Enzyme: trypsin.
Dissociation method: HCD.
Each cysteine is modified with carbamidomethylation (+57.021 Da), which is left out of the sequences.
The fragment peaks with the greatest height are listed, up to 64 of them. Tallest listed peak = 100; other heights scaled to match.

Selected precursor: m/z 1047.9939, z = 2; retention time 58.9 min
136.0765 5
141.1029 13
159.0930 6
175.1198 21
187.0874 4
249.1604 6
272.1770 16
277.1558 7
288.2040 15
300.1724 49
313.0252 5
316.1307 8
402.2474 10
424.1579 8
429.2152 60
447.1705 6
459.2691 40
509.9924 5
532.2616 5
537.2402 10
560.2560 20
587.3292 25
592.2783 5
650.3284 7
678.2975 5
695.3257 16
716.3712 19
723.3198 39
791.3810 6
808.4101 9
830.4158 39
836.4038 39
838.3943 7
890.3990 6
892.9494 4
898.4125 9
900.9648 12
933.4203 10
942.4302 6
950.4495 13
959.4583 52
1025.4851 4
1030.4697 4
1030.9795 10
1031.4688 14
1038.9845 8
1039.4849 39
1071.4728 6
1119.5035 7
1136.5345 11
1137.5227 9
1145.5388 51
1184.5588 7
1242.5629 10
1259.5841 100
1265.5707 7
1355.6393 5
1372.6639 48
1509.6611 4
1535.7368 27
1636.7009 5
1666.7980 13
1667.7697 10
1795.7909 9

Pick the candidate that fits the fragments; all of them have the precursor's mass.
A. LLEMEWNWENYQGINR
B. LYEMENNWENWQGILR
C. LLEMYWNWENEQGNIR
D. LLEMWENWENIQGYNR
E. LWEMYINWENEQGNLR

Candidate E. Matching the b and y ions to the spectrum gives 5 for A, 4 for B, 17 for C, 1 for D and 21 for E.

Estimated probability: 99%
Marked peaks: 136.0765 is Y immonium, 159.0930 is W immonium, 175.1198 is y1, 249.1604 is internal YI-CO, 272.1770 is a2, 277.1558 is internal YI, 288.2040 is y2, 300.1724 is b2, 316.1307 is internal WE, 402.2474 is y3, 424.1579 is internal EMY, 429.2152 is b3, 447.1705 is internal WEM, 459.2691 is y4, 532.2616 is a4, 537.2402 is internal EMYI, 560.2560 is b4, 587.3292 is y5, 695.3257 is a5, 716.3712 is y6, 723.3198 is b5, 808.4101 is a6, 830.4158 is y7, 836.4038 is b6, 898.4125 is y14^2+, 933.4203 is b7-NH3, 942.4302 is y8-NH3, 950.4495 is b7, 959.4583 is y8, 1038.9845 is precursor-H2O^2+, 1039.4849 is precursor-NH3^2+, 1119.5035 is b8-NH3, 1136.5345 is b8, 1145.5388 is y9, 1242.5629 is y10-NH3, 1259.5841 is y10, 1265.5707 is b9, 1355.6393 is y11-NH3, 1372.6639 is y11, 1535.7368 is y12